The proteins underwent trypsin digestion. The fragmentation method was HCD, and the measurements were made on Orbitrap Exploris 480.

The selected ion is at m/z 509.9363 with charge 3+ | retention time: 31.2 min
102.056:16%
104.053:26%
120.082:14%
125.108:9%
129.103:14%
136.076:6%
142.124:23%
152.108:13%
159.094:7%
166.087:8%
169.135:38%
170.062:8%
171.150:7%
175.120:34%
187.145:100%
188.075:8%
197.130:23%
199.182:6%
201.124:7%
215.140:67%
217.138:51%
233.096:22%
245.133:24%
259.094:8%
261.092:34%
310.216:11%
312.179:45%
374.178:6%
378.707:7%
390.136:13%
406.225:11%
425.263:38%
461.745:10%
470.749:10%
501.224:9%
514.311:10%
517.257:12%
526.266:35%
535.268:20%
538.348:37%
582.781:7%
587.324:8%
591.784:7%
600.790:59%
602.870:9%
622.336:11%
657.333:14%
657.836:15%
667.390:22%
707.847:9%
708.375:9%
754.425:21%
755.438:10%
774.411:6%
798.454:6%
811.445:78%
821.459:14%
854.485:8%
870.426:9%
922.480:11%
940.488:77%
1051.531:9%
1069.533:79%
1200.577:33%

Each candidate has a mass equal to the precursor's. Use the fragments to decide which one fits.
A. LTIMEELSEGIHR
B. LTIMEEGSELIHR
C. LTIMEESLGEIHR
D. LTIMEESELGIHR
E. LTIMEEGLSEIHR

Answer: B (LTIMEEGSELIHR). The counts of b and y ions that match are 14 for A, 17 for B, 14 for C, 14 for D and 15 for E.

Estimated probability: 0.99
Marked peaks: 102.056 immonium E, 104.053 immonium M, 175.120 y_1, 187.145 a_2, 197.130 b_2-H2O, 215.140 b_2, 217.138 int IM-CO, 233.096 int ME-CO, 245.133 int IM, 259.094 int EE, 261.092 int ME, 310.216 b_3-H2O, 312.179 y_2, 374.178 int IME, 390.136 int MEE, 406.225 y_7++, 425.263 y_3, 461.745 y_8-H2O++, 470.749 y_8++, 526.266 y_9-H2O++, 535.268 y_9++, 538.348 y_4, 591.784 y_10-H2O++, 600.790 y_10++, 657.333 y_11++, 657.836 y_11++ 13C, 667.390 y_5, 707.847 y_12++, 754.425 y_6, 811.445 y_7, 922.480 y_8-H2O, 940.488 y_8, 1051.531 y_9-H2O, 1069.533 y_9, 1200.577 y_10